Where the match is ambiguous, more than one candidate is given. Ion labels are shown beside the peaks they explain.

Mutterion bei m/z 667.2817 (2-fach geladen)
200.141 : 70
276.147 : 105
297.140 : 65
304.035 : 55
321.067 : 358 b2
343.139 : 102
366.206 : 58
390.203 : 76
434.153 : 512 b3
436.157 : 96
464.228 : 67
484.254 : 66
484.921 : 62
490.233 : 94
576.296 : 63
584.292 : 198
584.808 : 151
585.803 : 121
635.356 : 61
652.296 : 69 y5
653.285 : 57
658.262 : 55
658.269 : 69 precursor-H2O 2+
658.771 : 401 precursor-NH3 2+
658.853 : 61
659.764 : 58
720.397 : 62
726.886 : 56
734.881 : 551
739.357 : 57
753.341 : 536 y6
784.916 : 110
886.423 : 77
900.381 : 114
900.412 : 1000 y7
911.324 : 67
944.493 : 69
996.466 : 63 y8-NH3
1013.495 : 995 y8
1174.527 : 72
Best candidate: C[Carbamidomethyl]C[Carbamidomethyl]IFTNDFEK
Estimated probability: 0.99
Other contenders: none in contention
Monoisotopic mass: 1332.5479 Da; Mass error: +0.7 ppm; Observed mass: 1332.549 Da; Order not fixed by the main ion series: N6-K10

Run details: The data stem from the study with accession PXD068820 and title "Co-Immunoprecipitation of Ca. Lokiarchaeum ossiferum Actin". This sample is of Candidatus Lokiarchaeum ossiferum origin. Conditions of this sample: material: formaldehyde-crosslinked cell lysate; treatment: anti-Lokiactin antibody pull-down; extract: immunoprecipitation, on-bead digest. The enzyme used for digestion was trypsin. Mass spectrometer: timsTOF HT.